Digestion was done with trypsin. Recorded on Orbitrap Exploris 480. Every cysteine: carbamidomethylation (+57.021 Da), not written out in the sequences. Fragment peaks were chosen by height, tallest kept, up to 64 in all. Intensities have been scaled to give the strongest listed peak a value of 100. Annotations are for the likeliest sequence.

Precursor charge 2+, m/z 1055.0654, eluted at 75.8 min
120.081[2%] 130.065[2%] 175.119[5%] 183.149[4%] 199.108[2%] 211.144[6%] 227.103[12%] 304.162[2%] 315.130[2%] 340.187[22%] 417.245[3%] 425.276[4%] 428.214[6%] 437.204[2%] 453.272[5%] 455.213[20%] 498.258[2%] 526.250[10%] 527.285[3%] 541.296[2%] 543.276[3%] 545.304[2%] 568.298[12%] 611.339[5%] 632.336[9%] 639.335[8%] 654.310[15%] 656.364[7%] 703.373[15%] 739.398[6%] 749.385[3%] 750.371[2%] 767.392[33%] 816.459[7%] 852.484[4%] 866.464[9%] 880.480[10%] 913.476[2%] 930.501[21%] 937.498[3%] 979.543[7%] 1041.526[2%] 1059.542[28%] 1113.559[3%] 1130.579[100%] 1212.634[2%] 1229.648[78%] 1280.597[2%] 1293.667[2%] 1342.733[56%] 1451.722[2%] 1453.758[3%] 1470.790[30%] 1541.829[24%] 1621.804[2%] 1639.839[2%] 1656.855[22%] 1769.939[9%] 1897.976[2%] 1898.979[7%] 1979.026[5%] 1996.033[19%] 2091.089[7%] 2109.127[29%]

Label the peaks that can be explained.
  1130.579 y10+
  1229.648 y11+
  1342.733 y12+
  767.392 b7+
  1470.790 y13+
  2109.127 precursor+
  1059.542 y9+
  1541.829 y14+
  340.187 b3+
  1656.855 y15+
  930.501 y8+
  455.213 int PELD
  1996.033 y18+
  703.373 y6+
  654.310 int PELDAQ
  227.103 int PE
  568.298 b5+
  880.480 b8+
  526.250 int PELDA
  632.336 y5+
  1769.939 y16+
  639.335 b6+
  1898.979 y17+
  979.543 b9+
  816.459 y7+
  739.398 a7+
  428.214 int LDAQ
  211.144 b2+
  175.119 y1+
  453.272 b4+
  611.339 a6+
  852.484 a8+
  183.149 a2+
  425.276 a4+
  417.245 y3+
  1453.758 y13-NH3+
  749.385 b7-H2O+
  1113.559 y10-NH3+
  1041.526 y9-H2O+
  750.371 b7-NH3+
  315.130 int DAQ
  199.108 int PE-CO
  1639.839 y15-NH3+
  913.476 y8-NH3+
  304.162 y2+
  545.304 y4+
  1293.667 b12+

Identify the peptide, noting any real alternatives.
IPELDAQLVAENIASQLER, high

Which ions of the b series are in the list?
b2, b3, b4, b5, b6, b7, b8, b9 and b12.

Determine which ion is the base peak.
The peak at m/z 1130.579 is the ion y10+, which here means the last 10 residues (AENIASQLER), charge 1+.

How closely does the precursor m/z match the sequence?
Calculated m/z 1055.0630 implies an error of +2.3 ppm.